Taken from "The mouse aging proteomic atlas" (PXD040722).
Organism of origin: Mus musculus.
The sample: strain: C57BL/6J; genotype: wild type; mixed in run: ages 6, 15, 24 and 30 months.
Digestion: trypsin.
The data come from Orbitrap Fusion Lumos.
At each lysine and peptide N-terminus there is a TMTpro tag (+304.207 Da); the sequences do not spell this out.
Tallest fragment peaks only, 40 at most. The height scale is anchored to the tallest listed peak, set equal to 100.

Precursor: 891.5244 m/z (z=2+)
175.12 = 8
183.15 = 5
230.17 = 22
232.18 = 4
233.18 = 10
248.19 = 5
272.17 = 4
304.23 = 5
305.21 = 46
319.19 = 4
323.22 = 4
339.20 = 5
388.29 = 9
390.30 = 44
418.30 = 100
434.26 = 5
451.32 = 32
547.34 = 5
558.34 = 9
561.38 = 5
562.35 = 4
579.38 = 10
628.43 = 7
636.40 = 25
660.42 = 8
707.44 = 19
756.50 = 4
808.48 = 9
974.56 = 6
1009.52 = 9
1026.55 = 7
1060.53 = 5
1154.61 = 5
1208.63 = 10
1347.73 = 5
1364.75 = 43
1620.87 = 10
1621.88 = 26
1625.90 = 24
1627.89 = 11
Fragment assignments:
451.32	y1 +K
579.38	y2 +Q
636.40	y3 +G
707.44	y4 +A
808.48	y5 +T
1026.55	y6 +W[+31.9898]
1154.61	y7 +Q
1364.75	y9 +PL
418.30	b1 +L
628.43	b3 +PL
756.50	b4 +Q
974.56	b5 +W[+31.9898]
562.35	y2-NH3
1009.52	y6-NH3
1347.73	y9-NH3
390.30	a1
339.20	int PLQ
305.21	intact tag
Putative IDs:
- LPLQW[+31.9898]TAGQK (confidence 90%)
Modified residues: dioxidation on W5
Chemical formula: C69[13C]14H134N16[15N]4O22
Calculated monoisotopic mass: 1781.0333 Da
Intensity explained: 66%
Cleavages seen: 8 of 9
From protein: CD177 antigen (Cd177, Q8R2S8)
Position in protein: 416-425
Residues whose order the peaks leave open: P2-L3